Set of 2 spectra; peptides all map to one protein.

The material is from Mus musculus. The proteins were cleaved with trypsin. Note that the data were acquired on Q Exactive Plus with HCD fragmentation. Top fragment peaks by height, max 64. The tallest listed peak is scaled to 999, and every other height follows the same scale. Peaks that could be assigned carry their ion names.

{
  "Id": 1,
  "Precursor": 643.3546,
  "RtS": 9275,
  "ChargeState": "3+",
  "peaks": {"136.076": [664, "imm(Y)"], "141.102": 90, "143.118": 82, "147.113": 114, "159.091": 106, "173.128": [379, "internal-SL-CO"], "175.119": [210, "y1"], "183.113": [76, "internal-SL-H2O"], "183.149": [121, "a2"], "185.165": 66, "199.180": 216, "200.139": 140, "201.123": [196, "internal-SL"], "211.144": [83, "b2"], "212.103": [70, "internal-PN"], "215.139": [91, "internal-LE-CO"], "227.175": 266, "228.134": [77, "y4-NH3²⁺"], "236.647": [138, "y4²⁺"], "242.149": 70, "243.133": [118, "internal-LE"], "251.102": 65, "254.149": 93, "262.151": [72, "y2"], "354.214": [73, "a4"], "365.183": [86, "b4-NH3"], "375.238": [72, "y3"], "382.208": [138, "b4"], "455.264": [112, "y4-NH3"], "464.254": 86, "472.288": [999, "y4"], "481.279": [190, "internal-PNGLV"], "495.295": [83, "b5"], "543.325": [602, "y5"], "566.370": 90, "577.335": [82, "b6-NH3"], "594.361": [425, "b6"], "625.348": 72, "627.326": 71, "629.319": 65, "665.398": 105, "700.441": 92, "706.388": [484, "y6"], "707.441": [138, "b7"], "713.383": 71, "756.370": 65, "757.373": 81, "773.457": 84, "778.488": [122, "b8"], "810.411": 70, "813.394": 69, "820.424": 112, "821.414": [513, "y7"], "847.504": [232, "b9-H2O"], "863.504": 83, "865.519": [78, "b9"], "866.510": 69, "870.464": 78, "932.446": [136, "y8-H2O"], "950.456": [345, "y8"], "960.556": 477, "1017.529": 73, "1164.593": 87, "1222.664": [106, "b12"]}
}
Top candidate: LPNGLVIASLEN[Deamidated]YAPLSR, 0.99

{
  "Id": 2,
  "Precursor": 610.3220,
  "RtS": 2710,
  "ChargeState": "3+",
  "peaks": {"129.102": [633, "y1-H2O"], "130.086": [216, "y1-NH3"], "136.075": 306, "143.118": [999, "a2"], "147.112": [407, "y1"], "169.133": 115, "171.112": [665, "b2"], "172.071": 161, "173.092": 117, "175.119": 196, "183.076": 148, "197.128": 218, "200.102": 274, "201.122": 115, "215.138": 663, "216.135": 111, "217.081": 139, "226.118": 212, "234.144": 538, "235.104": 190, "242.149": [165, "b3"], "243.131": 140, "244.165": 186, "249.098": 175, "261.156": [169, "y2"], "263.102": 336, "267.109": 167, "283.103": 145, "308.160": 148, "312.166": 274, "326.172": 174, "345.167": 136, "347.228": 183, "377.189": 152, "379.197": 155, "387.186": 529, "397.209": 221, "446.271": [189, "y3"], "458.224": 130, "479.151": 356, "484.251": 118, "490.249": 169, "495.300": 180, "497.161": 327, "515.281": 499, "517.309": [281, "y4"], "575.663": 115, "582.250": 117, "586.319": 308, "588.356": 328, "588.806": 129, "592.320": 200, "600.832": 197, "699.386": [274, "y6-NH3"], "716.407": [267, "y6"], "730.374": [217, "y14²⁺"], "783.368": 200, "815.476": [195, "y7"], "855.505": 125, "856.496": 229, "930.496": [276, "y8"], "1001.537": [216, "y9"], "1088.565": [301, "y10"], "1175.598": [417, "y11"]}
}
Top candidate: AVAQGNLSSADVQAAK[Carbamidomethyl]NK, 0.90

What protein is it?
Cytochrome b-c1 complex subunit 2, mitochondrial (Uqcrc2, Q9DB77).

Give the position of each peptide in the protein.
LPNGLVIASLENYAPLSR (43-60), AVAQGNLSSADVQAAKNK (360-377).

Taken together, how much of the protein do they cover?
Covered: 36 of 453 residues = 8%.